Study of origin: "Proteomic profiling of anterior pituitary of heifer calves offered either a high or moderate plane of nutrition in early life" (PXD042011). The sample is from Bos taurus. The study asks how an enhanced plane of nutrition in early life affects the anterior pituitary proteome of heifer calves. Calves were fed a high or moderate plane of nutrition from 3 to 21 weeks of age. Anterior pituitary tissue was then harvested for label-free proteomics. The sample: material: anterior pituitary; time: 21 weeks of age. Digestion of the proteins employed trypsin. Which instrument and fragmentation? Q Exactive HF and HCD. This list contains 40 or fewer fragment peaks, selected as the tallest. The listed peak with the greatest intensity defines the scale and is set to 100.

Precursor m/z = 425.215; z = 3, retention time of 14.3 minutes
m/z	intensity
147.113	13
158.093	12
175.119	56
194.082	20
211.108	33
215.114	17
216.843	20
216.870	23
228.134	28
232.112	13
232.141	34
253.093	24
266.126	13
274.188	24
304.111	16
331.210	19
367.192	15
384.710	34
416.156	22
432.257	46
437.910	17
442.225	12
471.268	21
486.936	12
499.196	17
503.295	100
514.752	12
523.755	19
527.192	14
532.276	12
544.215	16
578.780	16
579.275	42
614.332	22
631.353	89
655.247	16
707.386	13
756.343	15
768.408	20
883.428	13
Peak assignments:
ion	m/z
y1-NH3	158.093
y1	175.119
b2-NH3	211.108
y2-NH3	215.114
b2	228.134
y2	232.141
int(DH)	253.093
int(HQ)	266.126
y3	331.210
y7 2+	384.710
int(YDH)	416.156
y4	432.257
y8 2+	442.225
y5	503.295
y9-H2O 2+	514.752
y9 2+	523.755
int(QYDH)	544.215
y10-H2O 2+	578.780
y10-NH3 2+	579.275
y6-NH3	614.332
y6	631.353
y7	768.408
Call: VQYDHQATVGR
Match confidence: 99%
Molecular formula: C54H84N18O18
Calculated mass: 1272.6211 Da
Matched intensity: 70%
Neutral mass: 1272.623 Da